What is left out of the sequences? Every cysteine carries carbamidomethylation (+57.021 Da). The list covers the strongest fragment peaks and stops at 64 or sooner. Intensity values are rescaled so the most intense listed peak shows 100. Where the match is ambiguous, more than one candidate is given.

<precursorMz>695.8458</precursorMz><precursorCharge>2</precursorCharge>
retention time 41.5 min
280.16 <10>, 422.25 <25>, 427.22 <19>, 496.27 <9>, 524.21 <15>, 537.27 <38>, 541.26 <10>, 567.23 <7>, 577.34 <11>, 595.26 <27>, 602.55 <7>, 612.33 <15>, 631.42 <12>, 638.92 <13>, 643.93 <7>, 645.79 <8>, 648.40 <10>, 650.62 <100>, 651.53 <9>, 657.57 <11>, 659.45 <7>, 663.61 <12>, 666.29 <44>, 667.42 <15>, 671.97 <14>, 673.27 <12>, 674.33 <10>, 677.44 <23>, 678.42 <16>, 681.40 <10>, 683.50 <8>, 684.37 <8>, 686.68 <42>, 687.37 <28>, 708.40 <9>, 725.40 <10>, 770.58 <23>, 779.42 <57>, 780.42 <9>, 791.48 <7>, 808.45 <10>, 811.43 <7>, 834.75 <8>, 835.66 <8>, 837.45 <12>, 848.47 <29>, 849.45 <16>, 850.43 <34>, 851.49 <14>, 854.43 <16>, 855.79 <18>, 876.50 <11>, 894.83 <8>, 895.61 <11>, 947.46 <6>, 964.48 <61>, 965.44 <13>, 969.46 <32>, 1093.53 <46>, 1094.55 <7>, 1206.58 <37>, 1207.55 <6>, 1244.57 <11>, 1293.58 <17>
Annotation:
964.48	y8
779.42	y6
1093.53	y9
666.29	y5
686.68	precursor-H2O(2+)
537.27	y4
1206.58	y10
850.43	y7
969.46	b9
595.26	b6-NH3
422.25	y3
427.22	b4
1293.58	y11
854.43	b8
667.42	y5 iso1
612.33	b6
524.21	b5-NH3
851.49	y7 iso1
965.44	y8 iso1
837.45	b8-NH3
1244.57	b11
648.40	y5-H2O
541.26	b5
725.40	b7
280.16	b3-H2O
780.42	y6 iso1
708.40	b7-NH3
1094.55	y9 iso1
947.46	y8-NH3
1207.55	y10 iso1
Putative peptide: PSIENALEDFQK (confidence 99%)
PTMs: none
Calculated monoisotopic mass: 1389.6776 Da
Precursor mass error: -0.4 ppm
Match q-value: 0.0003
Measured neutral mass: 1389.677 Da
Order not fixed by the main ion series: F10-Q11

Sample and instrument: Sample conditions: run type: standard; material: synthetic tryptic peptide pool. The instrument was Orbitrap Fusion ETD, and the fragmentation method was CID. MS2 resolution: low (0.5 m/z tolerance). These are synthetic peptides, not a digest.